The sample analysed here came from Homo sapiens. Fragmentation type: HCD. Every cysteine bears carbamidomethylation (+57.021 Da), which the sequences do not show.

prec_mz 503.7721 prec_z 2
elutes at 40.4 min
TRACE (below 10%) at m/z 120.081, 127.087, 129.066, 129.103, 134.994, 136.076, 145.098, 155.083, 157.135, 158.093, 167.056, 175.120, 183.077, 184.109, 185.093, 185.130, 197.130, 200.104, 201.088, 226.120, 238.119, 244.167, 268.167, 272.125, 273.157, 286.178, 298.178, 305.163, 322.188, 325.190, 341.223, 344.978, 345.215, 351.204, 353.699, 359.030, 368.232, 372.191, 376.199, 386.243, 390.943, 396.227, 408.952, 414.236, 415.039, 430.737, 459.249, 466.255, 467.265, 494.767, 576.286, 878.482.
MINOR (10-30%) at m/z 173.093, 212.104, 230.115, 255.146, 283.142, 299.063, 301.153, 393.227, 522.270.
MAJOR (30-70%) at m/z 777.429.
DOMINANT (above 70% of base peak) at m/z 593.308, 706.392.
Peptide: GATALAEAFR
Est. probability: 0.99
PTMs: none | Molecular formula: C44H71N13O14 | Theoretical neutral mass: 1005.5243 Da | Precursor mass error: +5.3 ppm | Explained intensity: 82% | Cleavages seen: 8 of 9 | Protein match: Ran GTPase-activating protein 1 (RANGAP1, P46060) | Protein's organism: Homo sapiens | Observed mass: 1005.530 Da | Order not shown by the fragments: G1-A2
Assigned peaks: {"175.120": "y1", "322.188": "y2", "393.227": "y3", "522.270": "y4", "593.308": "y5", "706.392": "y6", "353.699": "y6(2+)", "777.429": "y7", "878.482": "y8", "129.066": "b2", "230.115": "b3", "301.153": "b4", "414.236": "b5", "158.093": "y1-NH3", "305.163": "y2-NH3", "376.199": "y3-NH3", "576.286": "y5-NH3", "430.737": "y8-H2O(2+)", "466.255": "y9-H2O(2+)", "212.104": "b3-H2O", "283.142": "b4-H2O", "396.227": "b5-H2O", "467.265": "b6-H2O", "273.157": "a4", "386.243": "a5", "494.767": "prec-H2O(2+)", "145.098": "internal-AT-CO", "155.083": "internal-AT-H2O", "157.135": "internal-AL-CO", "173.093": "internal-AT", "183.077": "internal-AE-H2O", "185.130": "internal-AL", "201.088": "internal-AE", "268.167": "internal-TAL-H2O", "272.125": "internal-AEA", "286.178": "internal-TAL", "120.081": "Imm-F"}